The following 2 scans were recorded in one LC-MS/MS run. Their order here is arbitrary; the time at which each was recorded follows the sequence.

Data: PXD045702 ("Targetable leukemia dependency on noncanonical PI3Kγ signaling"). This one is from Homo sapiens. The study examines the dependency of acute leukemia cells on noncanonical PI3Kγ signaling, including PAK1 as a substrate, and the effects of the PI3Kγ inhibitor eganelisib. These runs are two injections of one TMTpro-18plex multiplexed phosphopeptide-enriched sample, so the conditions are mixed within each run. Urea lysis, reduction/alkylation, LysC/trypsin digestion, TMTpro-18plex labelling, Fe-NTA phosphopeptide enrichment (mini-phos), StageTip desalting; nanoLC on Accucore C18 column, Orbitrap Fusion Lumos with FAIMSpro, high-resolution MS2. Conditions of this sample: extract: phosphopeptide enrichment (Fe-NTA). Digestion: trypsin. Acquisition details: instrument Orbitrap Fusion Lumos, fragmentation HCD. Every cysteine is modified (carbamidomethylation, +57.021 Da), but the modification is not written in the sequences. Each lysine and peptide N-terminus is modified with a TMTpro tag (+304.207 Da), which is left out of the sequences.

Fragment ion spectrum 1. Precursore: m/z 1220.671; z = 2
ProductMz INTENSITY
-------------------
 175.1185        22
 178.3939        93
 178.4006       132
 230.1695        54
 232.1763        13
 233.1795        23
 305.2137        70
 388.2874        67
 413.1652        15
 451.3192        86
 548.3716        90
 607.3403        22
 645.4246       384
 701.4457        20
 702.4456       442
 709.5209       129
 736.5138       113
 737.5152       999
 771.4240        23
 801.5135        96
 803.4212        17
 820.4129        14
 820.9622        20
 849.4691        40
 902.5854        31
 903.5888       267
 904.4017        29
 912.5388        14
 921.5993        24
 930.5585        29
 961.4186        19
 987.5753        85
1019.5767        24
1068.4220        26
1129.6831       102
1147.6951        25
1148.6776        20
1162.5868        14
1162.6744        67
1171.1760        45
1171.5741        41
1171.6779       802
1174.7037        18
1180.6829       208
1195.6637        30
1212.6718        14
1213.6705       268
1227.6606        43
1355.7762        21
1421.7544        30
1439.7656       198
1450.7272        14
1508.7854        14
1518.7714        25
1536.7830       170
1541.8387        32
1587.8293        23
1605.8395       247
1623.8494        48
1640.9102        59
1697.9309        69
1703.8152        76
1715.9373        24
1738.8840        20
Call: KPS[+79.9663]PEPEGEVGPPK
Match probability: 99%
Annotated peaks: 451.3192 [y1] | 548.3716 [y2] | 645.4246 [y3] | 702.4456 [y4] | 801.5135 [y5] | 930.5585 [y6] | 987.5753 [y7] | 1213.6705 [y9] | 607.3403 [y9++] | 1439.7656 [y11] | 1703.8152 [y13] | 737.5152 [b1] | 1227.6606 [b5] | 820.4129 [b9++] | 1738.8840 [b10] | 912.5388 [y6-H2O] | 1195.6637 [y9-H2O] | 1421.7544 [y11-H2O] | 1508.7854 [y12-H3PO4] | 1605.8395 [y13-H3PO4] | 803.4212 [y13-H3PO4++] | 903.5888 [b3-H3PO4] | 1129.6831 [b5-H3PO4] | 1355.7762 [b7-H3PO4] | 1541.8387 [b9-H3PO4] | 771.4240 [b9-H3PO4++] | 1640.9102 [b10-H3PO4] | 820.9622 [b10-H3PO4++] | 1697.9309 [b11-H3PO4] | 849.4691 [b11-H3PO4++] | 709.5209 [a1] | 1171.6779 [precursor-H3PO4++] | 413.1652 [internal EPEG] | 305.2137 [tag ion]
RT (min): 40.2

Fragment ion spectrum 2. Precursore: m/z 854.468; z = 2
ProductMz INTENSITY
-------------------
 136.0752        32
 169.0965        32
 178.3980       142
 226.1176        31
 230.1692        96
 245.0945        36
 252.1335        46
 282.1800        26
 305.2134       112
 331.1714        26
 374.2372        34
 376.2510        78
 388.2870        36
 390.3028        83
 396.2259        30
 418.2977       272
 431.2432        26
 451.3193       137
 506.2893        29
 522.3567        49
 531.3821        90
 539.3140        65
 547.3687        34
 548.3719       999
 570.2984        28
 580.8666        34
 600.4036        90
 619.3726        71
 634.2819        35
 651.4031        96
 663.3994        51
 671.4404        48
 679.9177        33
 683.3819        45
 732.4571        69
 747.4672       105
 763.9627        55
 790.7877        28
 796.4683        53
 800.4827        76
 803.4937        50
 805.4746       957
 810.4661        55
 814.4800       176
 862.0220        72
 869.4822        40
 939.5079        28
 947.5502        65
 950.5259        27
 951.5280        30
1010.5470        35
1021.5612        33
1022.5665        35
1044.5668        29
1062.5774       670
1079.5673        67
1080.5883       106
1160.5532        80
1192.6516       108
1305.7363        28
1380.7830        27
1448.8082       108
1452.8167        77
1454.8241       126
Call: ILS[+79.9663]AEFDPK
Match probability: 99%
Annotated peaks: 451.3193 [y1] | 548.3719 [y2] | 663.3994 [y3] | 810.4661 [y4] | 939.5079 [y5] | 1010.5470 [y6] | 418.2977 [b1] | 531.3821 [b2] | 1160.5532 [b7] | 1079.5673 [y7-H3PO4] | 1192.6516 [y8-H3PO4] | 600.4036 [b3-H3PO4] | 671.4404 [b4-H3PO4] | 800.4827 [b5-H3PO4] | 947.5502 [b6-H3PO4] | 1062.5774 [b7-H3PO4] | 390.3028 [a1] | 805.4746 [precursor-H3PO4++] | 305.2134 [tag ion]
RT (min): 87.0